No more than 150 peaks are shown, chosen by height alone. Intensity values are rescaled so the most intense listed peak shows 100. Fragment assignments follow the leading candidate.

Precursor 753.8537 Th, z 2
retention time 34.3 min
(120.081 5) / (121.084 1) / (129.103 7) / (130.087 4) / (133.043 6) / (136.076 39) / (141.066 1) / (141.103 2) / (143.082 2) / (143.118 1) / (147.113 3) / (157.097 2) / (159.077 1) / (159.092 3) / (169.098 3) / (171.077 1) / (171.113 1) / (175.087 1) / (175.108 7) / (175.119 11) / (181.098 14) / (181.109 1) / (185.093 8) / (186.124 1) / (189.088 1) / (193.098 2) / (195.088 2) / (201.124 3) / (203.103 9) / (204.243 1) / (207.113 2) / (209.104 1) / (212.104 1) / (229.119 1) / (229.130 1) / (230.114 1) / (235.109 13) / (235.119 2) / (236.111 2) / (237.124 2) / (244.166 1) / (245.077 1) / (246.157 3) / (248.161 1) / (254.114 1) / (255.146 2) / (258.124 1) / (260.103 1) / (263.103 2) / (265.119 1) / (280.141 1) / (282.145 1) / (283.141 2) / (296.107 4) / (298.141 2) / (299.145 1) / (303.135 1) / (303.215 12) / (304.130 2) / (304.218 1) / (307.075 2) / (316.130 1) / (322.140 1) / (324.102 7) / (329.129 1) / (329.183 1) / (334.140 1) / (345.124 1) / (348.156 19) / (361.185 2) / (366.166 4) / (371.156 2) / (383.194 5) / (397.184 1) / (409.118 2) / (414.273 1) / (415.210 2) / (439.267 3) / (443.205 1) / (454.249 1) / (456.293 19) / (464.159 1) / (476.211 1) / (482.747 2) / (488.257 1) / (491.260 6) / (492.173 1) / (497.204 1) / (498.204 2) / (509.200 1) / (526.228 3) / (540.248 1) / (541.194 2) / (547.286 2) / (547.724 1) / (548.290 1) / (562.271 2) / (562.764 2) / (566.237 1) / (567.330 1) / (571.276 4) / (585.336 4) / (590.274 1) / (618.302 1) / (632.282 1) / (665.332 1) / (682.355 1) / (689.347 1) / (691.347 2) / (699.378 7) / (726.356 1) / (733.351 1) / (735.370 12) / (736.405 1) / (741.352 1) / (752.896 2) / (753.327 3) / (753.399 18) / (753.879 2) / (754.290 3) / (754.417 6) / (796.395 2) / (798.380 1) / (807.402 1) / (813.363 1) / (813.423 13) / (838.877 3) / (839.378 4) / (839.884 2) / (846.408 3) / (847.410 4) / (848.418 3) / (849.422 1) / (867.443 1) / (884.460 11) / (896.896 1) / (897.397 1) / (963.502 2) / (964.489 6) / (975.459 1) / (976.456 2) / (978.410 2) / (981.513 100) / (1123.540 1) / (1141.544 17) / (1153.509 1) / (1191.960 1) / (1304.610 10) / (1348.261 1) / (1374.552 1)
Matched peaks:
| m/z | ion |
|---|---|
| 175.119 | y1+ +R |
| 246.157 | y2+ +A |
| 456.293 | y4+ +PI |
| 585.336 | y5+ +E |
| 699.378 | y6+ +N |
| 813.423 | y7+ +N |
| 884.460 | y8+ +A |
| 981.513 | y9+ +P |
| 491.260 | y9++ |
| 1141.544 | y10+ +C[Carbamidomethyl] |
| 571.276 | y10++ |
| 1304.610 | y11+ +Y |
| 203.103 | b2+ +TT |
| 366.166 | b3+ +Y |
| 229.130 | y2-NH3+ |
| 439.267 | y4-NH3+ |
| 567.330 | y5-H2O+ |
| 682.355 | y6-NH3+ |
| 796.395 | y7-NH3+ |
| 963.502 | y9-H2O+ |
| 964.489 | y9-NH3+ |
| 482.747 | y9-NH3++ |
| 1123.540 | y10-H2O+ |
| 562.271 | y10-H2O++ |
| 562.764 | y10-NH3++ |
| 185.093 | b2-H2O+ |
| 348.156 | b3-H2O+ |
| 175.108 | a2+ |
| 141.103 | int. PA-CO |
| 169.098 | int. PA |
| 237.124 | int. TY-CO |
| 265.119 | int. TY |
| 283.141 | int. PAN |
| 296.107 | int. YC[Carbamidomethyl]-CO |
| 324.102 | int. YC[Carbamidomethyl] |
| 329.129 | int. C[Carbamidomethyl]PA |
| 397.184 | int. PANN |
| 526.228 | int. PANNE |
| 133.043 | immonium C(cam) |
| 136.076 | immonium Y |
Peptide call: TTYC[Carbamidomethyl]PANNEPIAR
ID confidence: 0.99
Elemental formula: C63H99N19O22S
Precursor mass error: -0.3 ppm
Explained intensity: 58%
Backbone bonds with an ion: 10 of 12
Protein match: Alpha-aminoadipic semialdehyde dehydrogenase (ALDH7A1, P49419)
Order not shown by the fragments: P10-I11

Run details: Sample species: Homo sapiens. Note that fragmentation was by HCD.